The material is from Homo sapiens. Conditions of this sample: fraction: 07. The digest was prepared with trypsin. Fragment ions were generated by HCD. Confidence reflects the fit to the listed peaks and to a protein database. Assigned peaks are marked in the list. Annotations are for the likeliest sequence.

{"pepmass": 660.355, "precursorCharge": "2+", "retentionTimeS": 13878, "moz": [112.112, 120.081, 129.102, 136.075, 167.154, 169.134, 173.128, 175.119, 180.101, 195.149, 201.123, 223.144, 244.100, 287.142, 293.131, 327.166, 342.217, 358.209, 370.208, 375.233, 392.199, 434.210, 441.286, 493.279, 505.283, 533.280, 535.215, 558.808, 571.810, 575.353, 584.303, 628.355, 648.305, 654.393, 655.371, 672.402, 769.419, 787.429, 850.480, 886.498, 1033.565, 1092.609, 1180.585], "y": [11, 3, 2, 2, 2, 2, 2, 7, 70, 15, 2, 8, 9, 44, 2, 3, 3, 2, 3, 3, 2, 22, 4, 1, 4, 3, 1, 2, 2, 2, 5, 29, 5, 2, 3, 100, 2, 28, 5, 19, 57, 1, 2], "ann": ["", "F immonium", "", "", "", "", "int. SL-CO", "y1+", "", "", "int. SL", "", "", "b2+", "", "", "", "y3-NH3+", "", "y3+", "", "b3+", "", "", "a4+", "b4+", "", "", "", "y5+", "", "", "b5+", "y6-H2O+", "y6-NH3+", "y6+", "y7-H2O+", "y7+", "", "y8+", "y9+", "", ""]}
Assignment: [Acetyl]-IMFVDPSLTVR
Reliability: 0.99
PTMs: acetylation on the N-terminus; Theoretical neutral mass: 1318.6955 Da; Intensity explained: 62%; Backbone bonds with an ion: 7 of 10; Precursor neutral mass: 1318.695 Da; Residues the ladder does not order: I1-M2, S7-L8, T9-V10